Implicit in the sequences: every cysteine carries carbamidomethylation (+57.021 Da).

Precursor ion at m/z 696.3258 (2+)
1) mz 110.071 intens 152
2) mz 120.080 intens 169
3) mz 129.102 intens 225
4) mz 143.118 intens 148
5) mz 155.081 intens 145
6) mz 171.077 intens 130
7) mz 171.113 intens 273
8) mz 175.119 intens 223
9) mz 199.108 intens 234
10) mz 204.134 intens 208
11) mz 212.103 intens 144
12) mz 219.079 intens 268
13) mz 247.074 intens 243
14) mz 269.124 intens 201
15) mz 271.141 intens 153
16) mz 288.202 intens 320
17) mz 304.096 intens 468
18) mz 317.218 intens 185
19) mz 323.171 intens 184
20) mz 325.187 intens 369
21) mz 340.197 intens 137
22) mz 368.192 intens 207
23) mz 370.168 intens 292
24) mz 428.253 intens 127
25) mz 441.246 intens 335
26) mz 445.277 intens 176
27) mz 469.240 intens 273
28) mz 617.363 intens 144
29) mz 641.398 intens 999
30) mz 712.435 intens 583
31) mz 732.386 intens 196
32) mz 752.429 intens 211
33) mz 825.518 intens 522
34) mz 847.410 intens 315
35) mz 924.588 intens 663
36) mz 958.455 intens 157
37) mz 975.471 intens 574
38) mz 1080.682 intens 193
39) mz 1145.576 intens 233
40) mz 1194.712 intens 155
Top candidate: DMGIQDDELSLR
ID confidence: 0.99
Runners-up: nothing close
Modified residues: none; Chemical formula: C56H94N16O23S; Monoisotopic mass: 1390.6398 Da; Bonds covered: 8 of 11; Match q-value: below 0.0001; Protein: Ubiquitin-like protein 7 (Ubl7, Q91W67); Species: Mus musculus; Order not fixed by the main ion series: D1-M2, E8-S10
Interpreted peaks: {"y1": 175.119, "y2": 288.202, "y5": 617.363, "y6": 732.386, "y7": 847.410, "y8": 975.471, "y10": 1145.576, "b2": 247.074, "b3": 304.096, "a2": 219.079}
Another precursor seems to contribute: TPNGVVLAPVQLGK, charge 2, m/z 696.91; its peaks: b2 199.108, y2 204.134, y3 317.218, b4 370.168, y4 445.277, b5 469.240, y6 641.398, y7 712.435, b8 752.429, y8 825.518, y9 924.588, y11 1080.682, y12 1194.712

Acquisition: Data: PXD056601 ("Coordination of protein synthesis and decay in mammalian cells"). The sample originates from Mus musculus. Protein digestion was performed with trypsin. Instrument: Orbitrap Exploris 480, HCD.